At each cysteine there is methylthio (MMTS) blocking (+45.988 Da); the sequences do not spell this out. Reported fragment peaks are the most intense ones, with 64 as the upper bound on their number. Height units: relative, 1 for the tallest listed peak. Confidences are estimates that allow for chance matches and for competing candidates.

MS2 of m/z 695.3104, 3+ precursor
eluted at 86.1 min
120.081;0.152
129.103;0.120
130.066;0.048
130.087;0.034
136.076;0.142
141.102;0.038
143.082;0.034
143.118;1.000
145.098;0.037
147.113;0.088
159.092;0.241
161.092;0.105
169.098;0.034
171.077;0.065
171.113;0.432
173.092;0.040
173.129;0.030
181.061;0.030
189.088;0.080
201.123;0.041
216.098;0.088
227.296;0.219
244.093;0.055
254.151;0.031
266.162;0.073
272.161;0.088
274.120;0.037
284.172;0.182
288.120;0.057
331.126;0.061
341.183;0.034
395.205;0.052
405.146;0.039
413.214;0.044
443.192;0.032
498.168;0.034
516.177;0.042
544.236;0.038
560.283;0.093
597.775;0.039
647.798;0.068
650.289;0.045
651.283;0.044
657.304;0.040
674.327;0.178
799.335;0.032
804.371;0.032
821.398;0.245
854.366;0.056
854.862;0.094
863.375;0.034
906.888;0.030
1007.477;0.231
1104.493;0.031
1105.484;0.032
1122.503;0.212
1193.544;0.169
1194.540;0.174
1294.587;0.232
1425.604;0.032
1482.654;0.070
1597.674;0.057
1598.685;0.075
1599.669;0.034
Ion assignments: y1+ +K (147.113); y2+ +H (284.172); y3+ +E (413.214); y4+ +F (560.283); y5+ +N (674.327); y6+ +F (821.398); y7+ +W (1007.477); y8+ +D (1122.503); y9+ +A (1193.544); y10+ +T (1294.587); y10++ (647.798); y12+ +GM (1482.654); y13+ +D (1597.674); y13++ (799.335); y14++ +Q (863.375); y15++ +S (906.888); b2+ +AV (171.113); b3+ +T (272.161); y1-H2O+ (129.103); y1-NH3+ (130.087); y2-H2O+ (266.162); y3-H2O+ (395.205); y5-NH3+ (657.304); y6-NH3+ (804.371); y8-H2O+ (1104.493); y8-NH3+ (1105.484); y14-H2O++ (854.366); y14-NH3++ (854.862); b3-H2O+ (254.151); b4-H2O+ (341.183); a2+ (143.118); TA-CO internal (145.098); TS-CO internal (161.092); TS-H2O internal (171.077); TA internal (173.092); VT-CO internal (173.129); TS internal (189.088); VT internal (201.123); SQ internal (216.098); QD internal (244.093); TAD internal (288.120); SQD internal (331.126); DGMT internal (405.146); imm(F) (120.081); imm(W) (159.092); y9+ isotope (1194.540); y13+ isotope (1598.685)
Call: AVTSQDGMTADWFNFEHK (99%)
Formula: C92H130N24O30S
Calculated monoisotopic mass: 2082.9105 Da
Matched intensity: 86%
Bond coverage: 15 of 17
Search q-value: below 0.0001
Precursor neutral mass: 2082.909 Da
Residues whose order the peaks leave open: A1-V2, G7-M8

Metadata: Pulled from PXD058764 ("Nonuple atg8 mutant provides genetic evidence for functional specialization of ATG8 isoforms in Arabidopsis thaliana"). The analysed material came from Arabidopsis thaliana. The enzyme used for digestion was trypsin. Mass spectrometer Orbitrap Exploris 480, fragmentation HCD.